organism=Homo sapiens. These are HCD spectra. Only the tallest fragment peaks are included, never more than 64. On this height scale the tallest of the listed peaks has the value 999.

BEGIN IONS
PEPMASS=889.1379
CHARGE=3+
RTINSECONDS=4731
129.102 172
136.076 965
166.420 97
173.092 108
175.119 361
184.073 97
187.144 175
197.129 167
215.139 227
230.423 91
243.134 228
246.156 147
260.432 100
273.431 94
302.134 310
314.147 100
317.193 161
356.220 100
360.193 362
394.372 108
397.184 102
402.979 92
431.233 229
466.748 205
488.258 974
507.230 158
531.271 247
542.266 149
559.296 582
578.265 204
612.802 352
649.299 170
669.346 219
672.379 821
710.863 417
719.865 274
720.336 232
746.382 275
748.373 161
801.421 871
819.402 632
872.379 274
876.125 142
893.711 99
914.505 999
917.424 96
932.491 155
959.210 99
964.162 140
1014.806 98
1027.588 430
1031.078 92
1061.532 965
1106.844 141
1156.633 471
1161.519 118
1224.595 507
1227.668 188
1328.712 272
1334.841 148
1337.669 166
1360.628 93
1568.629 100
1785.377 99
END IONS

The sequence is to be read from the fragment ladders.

Precursor (3+) at m/z 889.1379: neutral mass 2664.392 Da.

y-ion series, C-terminus onward, starting at 19.018 (water plus a proton):
y1 175.119: +156.101 = R
y2 246.156: +71.037 = A
y3 317.193: +71.037 = A
y5 488.258: +171.065 = tentatively G + N, order unknown
y6 559.296: +71.038 = A
y7 672.379: +113.083 = L/I
y8 801.421: +129.042 = E
y9 914.505: +113.084 = L/I
y10 1027.588: +113.083 = L/I
y11 1156.633: +129.045 = E
y12 1227.668: +71.035 = A
y13 1328.712: +101.044 = T
Last y ion to whole peptide (MH+): 1336.69 = residues not identified by this step

b ladder (N-terminus first), start = proton (1.007):
b(n) 431.233: +430.226 = residues not identified by this step
b(n) 578.265: +147.032 = M(+15.99)
b(n) 649.299: +71.034 = A
b(n) 720.336: +71.037 = A
b(n) 819.402: +99.066 = V
b(n) 932.491: +113.089 = L/I
b(n) 1061.532: +129.041 = E
b(n) 1224.595: +163.063 = Y
b(n) 1337.669: +113.074 = L/I

Combined: [430.226 Da]M(+15.99)AAVLEYLTAELLELA[171.065 Da]AAR. These steps give only the mass of each gap. Mass does not tell L from I, so L stands for either.

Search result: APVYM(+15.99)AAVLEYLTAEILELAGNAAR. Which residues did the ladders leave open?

The gap of 430.226 is APVY, calculated 430.222.
The gap of 171.065 is GN, calculated 171.064.
The peptide's calculated mass is 2664.383 Da.

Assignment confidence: confident
Assigned peaks: y1 = 175.12; y2 = 246.16; y3 = 317.19; y5 = 488.26; y6 = 559.30; y7 = 672.38; y8 = 801.42; y9 = 914.51; y10 = 1027.59; y11 = 1156.63; y12 = 1227.67; y13 = 1328.71; b4 = 431.23; b5 = 578.27; b6 = 649.30; b7 = 720.34; b8 = 819.40; b9 = 932.49; b10 = 1061.53; b11 = 1224.60; b12 = 1337.67; y6-NH3 = 542.27; int TA = 173.09; int LT-CO = 187.14; int PV = 197.13; int LT = 215.14; int LE = 243.13; int TAE = 302.13; int AGNA = 314.15; int EIL = 356.22; int PVY = 360.19; int PVYM(+15.99) = 507.23; imm Y = 136.08